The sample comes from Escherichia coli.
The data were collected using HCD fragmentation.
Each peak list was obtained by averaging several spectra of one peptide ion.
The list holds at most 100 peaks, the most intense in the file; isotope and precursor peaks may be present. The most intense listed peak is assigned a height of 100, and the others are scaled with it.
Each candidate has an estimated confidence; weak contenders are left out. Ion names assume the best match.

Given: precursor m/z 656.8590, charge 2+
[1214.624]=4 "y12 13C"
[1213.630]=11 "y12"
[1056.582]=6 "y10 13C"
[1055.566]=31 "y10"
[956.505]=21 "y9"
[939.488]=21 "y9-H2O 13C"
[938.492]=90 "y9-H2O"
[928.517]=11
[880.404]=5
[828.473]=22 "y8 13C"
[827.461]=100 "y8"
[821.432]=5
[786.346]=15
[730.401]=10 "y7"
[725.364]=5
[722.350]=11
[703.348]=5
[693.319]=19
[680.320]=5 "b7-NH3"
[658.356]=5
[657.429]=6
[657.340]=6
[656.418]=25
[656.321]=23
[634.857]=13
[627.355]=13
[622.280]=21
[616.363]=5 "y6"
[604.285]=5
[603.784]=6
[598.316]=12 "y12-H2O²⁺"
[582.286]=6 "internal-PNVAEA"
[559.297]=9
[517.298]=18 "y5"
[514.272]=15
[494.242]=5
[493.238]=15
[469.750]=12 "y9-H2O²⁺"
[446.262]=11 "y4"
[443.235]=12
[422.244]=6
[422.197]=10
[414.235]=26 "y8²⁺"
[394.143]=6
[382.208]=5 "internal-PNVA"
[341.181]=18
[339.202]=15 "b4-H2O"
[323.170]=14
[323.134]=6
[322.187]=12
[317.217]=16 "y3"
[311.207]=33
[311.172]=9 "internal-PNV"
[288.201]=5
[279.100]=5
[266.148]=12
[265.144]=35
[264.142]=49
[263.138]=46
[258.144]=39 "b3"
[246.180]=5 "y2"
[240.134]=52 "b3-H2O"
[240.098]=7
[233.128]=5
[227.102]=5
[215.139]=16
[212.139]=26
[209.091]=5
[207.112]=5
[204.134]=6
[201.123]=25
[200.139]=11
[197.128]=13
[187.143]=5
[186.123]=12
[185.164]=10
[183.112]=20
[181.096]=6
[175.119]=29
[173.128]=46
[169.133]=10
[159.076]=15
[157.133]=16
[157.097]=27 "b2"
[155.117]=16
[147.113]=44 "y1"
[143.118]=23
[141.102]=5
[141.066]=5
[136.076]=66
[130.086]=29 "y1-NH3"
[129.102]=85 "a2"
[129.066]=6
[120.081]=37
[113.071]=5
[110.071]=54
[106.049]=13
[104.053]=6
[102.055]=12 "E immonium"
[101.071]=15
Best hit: VGTVT[Formyl]PNVAEAVK
Match confidence: high, 99%
Other possibilities: none
PTMs: formylation on T5 | Elemental formula: C57H97N15O20 | Calculated mass: 1311.7034 Da | Source protein: Large ribosomal subunit protein uL1 (rplA, P0A7L0) | Residues: 142-154 | Protein's organism: Escherichia coli | Order not shown by the fragments: none